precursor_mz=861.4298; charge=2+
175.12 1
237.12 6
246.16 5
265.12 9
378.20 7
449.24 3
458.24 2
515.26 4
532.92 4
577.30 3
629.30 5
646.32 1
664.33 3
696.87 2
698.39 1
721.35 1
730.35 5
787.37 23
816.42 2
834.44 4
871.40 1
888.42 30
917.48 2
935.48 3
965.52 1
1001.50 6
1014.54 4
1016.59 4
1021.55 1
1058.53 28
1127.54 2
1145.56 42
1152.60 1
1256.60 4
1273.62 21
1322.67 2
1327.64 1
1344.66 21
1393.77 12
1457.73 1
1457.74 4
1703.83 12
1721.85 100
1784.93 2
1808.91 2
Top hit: TYLAQSGLTGTNGPDAR
ID confidence: very high, 99%
Calculated mass: 1720.8380 Da; Bonds covered: 14 of 16; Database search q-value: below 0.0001; Taxon: Pseudomonas fluorescens; Measured neutral mass: 1720.845 Da
Fragment matches:
175.12 y1
237.12 a2
246.16 y2
265.12 b2
378.20 b3
449.24 b4
458.24 y4
515.26 y5
577.30 b5
629.30 y6
646.32 b6-18
664.33 b6
721.35 b7
730.35 y7
787.37 y8
816.42 b8-18
834.44 b8
871.40 y9-17
888.42 y9
917.48 b9-18
935.48 b9
1001.50 y10
1058.53 y11
1127.54 y12-18
1145.56 y12
1256.60 y13-17
1273.62 y13
1327.64 y14-17
1344.66 y14
1457.73 y15
1721.85 precursor

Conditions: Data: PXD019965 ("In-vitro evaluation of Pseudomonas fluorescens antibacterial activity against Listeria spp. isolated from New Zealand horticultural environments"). Sample source (organism): Pseudomonas fluorescens. The protease here was trypsin. Tandem mass spectra were obtained on TripleTOF 6600.